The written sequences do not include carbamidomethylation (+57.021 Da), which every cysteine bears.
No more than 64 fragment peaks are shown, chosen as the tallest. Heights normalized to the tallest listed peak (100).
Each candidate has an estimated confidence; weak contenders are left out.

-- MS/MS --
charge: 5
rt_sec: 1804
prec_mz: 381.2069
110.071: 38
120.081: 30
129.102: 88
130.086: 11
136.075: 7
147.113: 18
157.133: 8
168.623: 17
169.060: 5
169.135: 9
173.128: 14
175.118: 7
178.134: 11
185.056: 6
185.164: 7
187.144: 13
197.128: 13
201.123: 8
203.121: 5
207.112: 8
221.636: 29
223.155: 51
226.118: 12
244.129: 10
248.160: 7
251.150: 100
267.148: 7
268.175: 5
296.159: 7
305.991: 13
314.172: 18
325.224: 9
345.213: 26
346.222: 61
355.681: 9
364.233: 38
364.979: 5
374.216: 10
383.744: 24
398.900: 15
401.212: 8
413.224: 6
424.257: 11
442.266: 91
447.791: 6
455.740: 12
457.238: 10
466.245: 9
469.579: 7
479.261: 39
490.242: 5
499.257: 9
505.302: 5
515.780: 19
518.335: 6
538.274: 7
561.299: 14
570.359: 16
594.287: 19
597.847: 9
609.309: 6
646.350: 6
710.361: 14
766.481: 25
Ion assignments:
mz,ion
147.113,y1
248.160,y2
345.213,y3
442.266,y4
221.636,y4^2
570.359,y5
766.481,y7
383.744,y7^2
447.791,y8^2
505.302,y9^2
597.847,y11^2
398.900,y11^3
251.150,b2
364.233,b3
479.261,b4
594.287,b5
129.102,y1-H2O
130.086,y1-NH3
424.257,y4-H2O
646.350,y12-NH3^2
346.222,b3-H2O
223.155,a2
169.135,internal PV-CO
197.128,internal PV
244.129,internal DK
296.159,internal PPT
325.224,internal KPV
110.071,immonium H
Likeliest peptide: HLLDDNGQDKPVKPPTK
How sure: near certain
PTMs: none
Share of listed intensity explained: 69%
Backbone bonds with an ion: 13 of 16
Species: Homo sapiens

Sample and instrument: The sample was taken from Homo sapiens. Proteolysis was carried out with trypsin. The spectra were recorded with HCD fragmentation.